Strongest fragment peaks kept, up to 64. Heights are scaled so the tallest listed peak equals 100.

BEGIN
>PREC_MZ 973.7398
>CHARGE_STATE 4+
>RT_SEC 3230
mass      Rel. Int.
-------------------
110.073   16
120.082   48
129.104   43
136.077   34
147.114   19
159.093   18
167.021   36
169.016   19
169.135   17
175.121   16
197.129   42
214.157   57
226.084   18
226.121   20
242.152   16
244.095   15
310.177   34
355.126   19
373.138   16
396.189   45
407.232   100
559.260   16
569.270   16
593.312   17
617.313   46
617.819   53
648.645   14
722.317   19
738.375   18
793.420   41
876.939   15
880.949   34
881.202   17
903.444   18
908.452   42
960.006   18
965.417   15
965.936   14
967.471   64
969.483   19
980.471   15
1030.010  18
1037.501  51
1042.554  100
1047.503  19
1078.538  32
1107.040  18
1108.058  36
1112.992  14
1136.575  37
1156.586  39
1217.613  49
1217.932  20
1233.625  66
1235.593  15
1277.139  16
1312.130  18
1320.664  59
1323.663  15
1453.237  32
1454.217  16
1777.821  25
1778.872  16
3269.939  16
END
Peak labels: 147.11: y1 +K, 310.18: y2 +Y, 407.23: y3 +P, 593.31: y4 +W, 793.42: y6 +SL, 908.45: y7 +D, 1037.50: y8 +E, 1136.58: y9 +V, 1233.63: y10 +P, 617.31: y10 2+, 1320.66: y11 +S, 129.10: y1-H2O, 1030.01: b17-H2O 2+, 1108.06: b19-H2O 2+, 1156.59: b20-H2O 2+, 969.48: p-NH3 4+, 120.08: imm F, 136.08: imm Y, 159.09: imm W, 617.82: y10 2+ isotope
Suggested sequence: QYGLIPEEDIC[+57.0215]FIKEQIVGPLESPVEDSLWPYK [fairly high]
Elemental formula: C180H271N39O55S
Calculated monoisotopic mass: 3890.9328 Da
Backbone bonds with an ion: 10 of 32
Protein match: Deoxynucleoside triphosphate triphosphohydrolase SAMHD1 (SAMHD1, Q9Y3Z3)
Position in protein: 256-288

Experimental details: Sample organism: Homo sapiens. Peptides were fragmented with HCD.